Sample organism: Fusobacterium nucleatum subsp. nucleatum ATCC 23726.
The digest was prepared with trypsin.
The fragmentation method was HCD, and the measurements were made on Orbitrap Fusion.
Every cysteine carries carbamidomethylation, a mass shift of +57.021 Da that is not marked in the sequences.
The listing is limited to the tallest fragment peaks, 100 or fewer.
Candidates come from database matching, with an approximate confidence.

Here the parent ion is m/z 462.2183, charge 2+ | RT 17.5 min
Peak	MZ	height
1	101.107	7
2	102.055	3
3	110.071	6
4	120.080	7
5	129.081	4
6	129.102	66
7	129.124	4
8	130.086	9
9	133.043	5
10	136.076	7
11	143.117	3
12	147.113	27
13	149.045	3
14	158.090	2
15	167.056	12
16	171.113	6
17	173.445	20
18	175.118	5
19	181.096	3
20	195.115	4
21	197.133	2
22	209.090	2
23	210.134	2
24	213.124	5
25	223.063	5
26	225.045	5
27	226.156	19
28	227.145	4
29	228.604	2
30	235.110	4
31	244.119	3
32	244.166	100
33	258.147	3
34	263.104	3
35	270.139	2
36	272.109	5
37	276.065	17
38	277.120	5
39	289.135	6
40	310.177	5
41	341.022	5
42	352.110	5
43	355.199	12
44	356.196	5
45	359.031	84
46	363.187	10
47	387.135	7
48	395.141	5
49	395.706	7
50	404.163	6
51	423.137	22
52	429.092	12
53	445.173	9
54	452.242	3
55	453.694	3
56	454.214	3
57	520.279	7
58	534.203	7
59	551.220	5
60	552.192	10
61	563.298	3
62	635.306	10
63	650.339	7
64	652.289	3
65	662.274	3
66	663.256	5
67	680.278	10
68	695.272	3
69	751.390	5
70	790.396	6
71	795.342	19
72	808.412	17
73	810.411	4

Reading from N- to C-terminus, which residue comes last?
K, that is, lysine.

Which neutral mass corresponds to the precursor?
Mass (neutral) 922.422 Da, computed as (m/z − 1.00728) × 2.

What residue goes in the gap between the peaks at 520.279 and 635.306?
The residue matching the gap of 115.027 is aspartate (D), residue mass 115.027.

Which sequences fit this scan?
KCDFEPK (99%)

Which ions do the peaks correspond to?
147.113: y1 | 244.166: y2 | 520.279: y4 | 635.306: y5 | 795.342: y6 | 289.135: b2 | 404.163: b3 | 680.278: b5 | 129.102: y1-H2O | 130.086: y1-NH3 | 226.156: y2-H2O | 355.199: y3-H2O | 272.109: b2-NH3 | 387.135: b3-NH3 | 534.203: b4-NH3 | 663.256: b5-NH3 | 101.107: a1 | 423.137: CDF internal | 102.055: imm. E | 120.080: imm. F | 133.043: imm. C(cam)

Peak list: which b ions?
b2, b3 and b5.